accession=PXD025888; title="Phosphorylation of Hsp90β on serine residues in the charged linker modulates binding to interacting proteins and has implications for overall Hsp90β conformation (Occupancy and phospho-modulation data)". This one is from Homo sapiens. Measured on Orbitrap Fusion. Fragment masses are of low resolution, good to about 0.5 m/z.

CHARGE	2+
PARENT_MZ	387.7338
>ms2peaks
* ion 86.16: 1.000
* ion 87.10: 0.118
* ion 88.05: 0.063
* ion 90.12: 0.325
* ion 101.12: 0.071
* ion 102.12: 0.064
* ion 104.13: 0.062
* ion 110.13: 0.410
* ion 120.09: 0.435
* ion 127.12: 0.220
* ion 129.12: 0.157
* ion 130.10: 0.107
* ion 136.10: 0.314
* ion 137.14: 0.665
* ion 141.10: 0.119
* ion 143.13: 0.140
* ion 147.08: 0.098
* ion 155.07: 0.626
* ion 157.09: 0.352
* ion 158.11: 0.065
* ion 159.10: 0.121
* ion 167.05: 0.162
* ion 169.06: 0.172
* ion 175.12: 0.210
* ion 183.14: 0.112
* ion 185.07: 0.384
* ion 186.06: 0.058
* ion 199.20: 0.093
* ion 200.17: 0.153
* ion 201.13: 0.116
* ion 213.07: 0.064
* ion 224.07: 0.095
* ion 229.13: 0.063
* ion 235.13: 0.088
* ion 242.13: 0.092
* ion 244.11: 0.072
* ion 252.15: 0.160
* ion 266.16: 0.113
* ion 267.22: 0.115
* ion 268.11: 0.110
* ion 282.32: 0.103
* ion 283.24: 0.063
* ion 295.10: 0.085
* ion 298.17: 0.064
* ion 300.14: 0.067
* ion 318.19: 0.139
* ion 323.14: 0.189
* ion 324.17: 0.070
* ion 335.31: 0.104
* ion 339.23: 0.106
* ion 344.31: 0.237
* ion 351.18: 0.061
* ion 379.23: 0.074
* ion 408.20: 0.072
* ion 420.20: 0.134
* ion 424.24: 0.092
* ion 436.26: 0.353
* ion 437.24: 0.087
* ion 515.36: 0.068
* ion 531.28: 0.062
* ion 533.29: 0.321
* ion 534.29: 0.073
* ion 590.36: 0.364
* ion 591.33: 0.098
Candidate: SPGPPALK[+8.0142]
How sure: 99%
Mods: a heavy SILAC label on K8
Chemical formula: C29[13C]6H59N7[15N]2O10
Theoretical neutral mass: 773.4527 Da
Intensity explained: 48%
Bond coverage: 6 of 7
Protein: Interferon regulatory factor 2-binding protein 1 (IRF2BP1, Q8IU81)
Location: 66-73
Protein's organism: Homo sapiens
Measured neutral mass: 773.453 Da
Order not shown by the fragments: A6-L7
Annotated peaks: imm. L/I (86.16) | y1-H2O (137.14) | y1 (155.07) | a2 (157.09) | b2-H2O (167.05) | b2 (185.07) | b3-H2O (224.07) | b3 (242.13) | y5++ (267.22) | y3 (339.23) | y7++ (344.31) | a5 (408.20) | y4 (436.26) | y4 iso1 (437.24) | y5-H2O (515.36) | y5 (533.29) | y5 iso1 (534.29) | y6 (590.36) | y6 iso1 (591.33)